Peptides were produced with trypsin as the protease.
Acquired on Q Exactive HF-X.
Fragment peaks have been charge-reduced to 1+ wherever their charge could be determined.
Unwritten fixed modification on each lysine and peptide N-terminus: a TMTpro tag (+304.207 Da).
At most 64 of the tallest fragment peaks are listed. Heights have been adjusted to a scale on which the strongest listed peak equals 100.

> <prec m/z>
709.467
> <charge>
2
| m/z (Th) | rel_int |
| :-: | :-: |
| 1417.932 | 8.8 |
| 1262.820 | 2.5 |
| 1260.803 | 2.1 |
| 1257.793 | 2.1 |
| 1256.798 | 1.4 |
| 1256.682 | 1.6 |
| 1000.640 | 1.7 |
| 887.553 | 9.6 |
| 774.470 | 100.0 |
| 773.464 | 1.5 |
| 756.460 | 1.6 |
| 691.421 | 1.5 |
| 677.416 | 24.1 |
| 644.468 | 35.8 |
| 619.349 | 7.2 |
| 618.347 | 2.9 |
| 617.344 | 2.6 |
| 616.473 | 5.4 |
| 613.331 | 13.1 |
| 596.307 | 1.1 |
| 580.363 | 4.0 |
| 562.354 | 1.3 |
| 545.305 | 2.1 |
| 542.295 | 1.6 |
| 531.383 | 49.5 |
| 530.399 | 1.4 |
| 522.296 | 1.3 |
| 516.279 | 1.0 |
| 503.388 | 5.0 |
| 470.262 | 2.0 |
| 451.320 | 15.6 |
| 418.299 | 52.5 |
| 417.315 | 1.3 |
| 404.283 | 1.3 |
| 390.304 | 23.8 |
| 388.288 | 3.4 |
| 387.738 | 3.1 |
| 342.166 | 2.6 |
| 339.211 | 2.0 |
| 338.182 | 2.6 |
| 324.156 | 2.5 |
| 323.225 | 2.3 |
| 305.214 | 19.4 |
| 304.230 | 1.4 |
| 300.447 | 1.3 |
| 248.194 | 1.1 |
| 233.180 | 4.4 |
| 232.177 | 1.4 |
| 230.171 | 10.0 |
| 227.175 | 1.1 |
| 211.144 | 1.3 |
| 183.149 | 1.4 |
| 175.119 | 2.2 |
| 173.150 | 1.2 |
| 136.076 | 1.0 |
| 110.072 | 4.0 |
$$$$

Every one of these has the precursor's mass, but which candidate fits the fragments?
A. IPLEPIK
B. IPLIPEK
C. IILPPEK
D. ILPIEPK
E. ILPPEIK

Option C. b and y ions matched in the spectrum: 3 for A, 5 for B, 10 for C, 6 for D and 5 for E.

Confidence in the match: high, 99%
Annotated peaks: 183.149 = int(LP-CO) | 211.144 = int(LP) | 227.175 = int(IL) | 305.214 = whole tag | 324.156 = int(PPE) | 387.738 = y4++ | 390.304 = a1 | 418.299 = b1 | 451.320 = y1 | 503.388 = a2 | 531.383 = b2 | 562.354 = y2-H2O | 580.363 = y2 | 616.473 = a3 | 644.468 = b3 | 677.416 = y3 | 756.460 = y4-H2O | 774.470 = y4 | 887.553 = y5 | 1000.640 = y6 | 1417.932 = parent